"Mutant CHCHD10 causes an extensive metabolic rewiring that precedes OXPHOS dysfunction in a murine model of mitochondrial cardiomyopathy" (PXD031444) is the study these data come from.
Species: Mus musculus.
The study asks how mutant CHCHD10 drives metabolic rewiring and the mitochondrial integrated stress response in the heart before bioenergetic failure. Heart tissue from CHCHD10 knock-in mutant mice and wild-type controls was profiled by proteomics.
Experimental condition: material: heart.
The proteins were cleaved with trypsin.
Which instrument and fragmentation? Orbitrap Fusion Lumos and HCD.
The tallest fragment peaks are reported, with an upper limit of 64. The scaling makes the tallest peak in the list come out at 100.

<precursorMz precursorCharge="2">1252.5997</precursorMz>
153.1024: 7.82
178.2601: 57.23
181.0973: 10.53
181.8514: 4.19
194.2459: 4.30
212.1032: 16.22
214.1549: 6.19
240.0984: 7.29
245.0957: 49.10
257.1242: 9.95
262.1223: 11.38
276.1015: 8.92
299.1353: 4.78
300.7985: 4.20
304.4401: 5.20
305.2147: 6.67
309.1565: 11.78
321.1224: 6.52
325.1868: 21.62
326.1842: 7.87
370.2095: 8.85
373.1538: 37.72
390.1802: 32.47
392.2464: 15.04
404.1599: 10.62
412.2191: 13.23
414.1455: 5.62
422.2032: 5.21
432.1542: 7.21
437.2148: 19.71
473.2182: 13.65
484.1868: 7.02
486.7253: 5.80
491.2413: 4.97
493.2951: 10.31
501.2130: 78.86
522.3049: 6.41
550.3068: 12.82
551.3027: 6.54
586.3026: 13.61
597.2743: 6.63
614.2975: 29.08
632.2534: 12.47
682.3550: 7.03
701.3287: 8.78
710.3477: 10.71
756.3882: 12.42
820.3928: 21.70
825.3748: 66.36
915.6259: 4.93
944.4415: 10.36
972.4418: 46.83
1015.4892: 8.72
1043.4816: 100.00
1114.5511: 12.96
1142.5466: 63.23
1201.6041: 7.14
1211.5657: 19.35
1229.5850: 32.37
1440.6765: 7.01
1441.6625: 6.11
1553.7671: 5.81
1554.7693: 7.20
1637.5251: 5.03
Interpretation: (tmtpro)-STGC(cam)DFAVSPNLMPM(ox)QQIST
ID confidence: 95%
Modifications: a TMTpro tag on the N-terminus, carbamidomethylation on C4 and oxidation on M15
Molecular formula: C99[13C]7H171N25[15N]2O36S3
Monoisotopic mass: 2503.1718 Da
Error: +5.2 ppm
Matched intensity: 61%
Bonds covered: 11 of 19
Protein match: Succinyl-CoA:3-ketoacid coenzyme A transferase 1, mitochondrial (Oxct1, Q9D0K2)
Position in protein: 501-520
Taxon: Mus musculus
Order not shown by the fragments: G3-C4, P10-N11, P14-T20
Peak assignments: 820.3928 (y7+), 392.2464 (b1+), 493.2951 (b2+), 710.3477 (b4+), 825.3748 (b5+), 972.4418 (b6+), 1043.4816 (b7+), 1142.5466 (b8+), 1229.5850 (b9+), 1440.6765 (b11+), 1553.7671 (b12+), 756.3882 (y7-CH4SO+), 1211.5657 (b9-H2O+), 682.3550 (a4+), 1015.4892 (a7+), 1114.5511 (a8+), 299.1353 (internal SPN), 325.1868 (internal PNL), 370.2095 (internal QQI), 373.1538 (internal PM(ox)Q), 404.1599 (internal M(ox)QQ), 412.2191 (internal SPNL), 501.2130 (internal PM(ox)QQ), 614.2975 (internal PM(ox)QQI), 701.3287 (internal PM(ox)QQIS), 305.2147 (cleaved tag), 1554.7693 (b12+ isotope)